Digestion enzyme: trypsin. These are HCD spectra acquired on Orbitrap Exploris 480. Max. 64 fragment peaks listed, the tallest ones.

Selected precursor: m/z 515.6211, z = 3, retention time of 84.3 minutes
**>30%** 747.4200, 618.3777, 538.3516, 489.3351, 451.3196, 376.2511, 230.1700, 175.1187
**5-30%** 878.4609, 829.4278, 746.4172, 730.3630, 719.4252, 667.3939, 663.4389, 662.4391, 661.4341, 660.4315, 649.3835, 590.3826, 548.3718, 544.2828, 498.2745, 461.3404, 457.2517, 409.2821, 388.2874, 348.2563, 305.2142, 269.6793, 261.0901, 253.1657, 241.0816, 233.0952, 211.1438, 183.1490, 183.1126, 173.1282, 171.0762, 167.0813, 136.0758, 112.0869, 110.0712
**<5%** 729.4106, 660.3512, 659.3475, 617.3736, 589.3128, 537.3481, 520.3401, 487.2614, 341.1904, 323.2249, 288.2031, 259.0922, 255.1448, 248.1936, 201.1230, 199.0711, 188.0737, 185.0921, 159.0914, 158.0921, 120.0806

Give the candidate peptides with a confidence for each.
[TMTpro]-ALEEMESK[TMTpro], high

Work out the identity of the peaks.
internal EM-CO (233.0952), internal EE-H2O (241.0816), internal EE (259.0922), internal EM (261.0901), y2 2+ (269.6793), tag ion (305.2142), a1 (348.2563), b1 (376.2511), y1 (451.3196), a2 (461.3404), b2 (489.3351), y2-H2O (520.3401), y2 (538.3516), a3 (590.3826), b3 (618.3777), y3-H2O (649.3835), y3 (667.3939), a4 (719.4252), b4-H2O (729.4106), b4 (747.4200), b5 (878.4609)

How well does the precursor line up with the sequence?
Computed m/z 515.6210, giving +0.1 ppm error.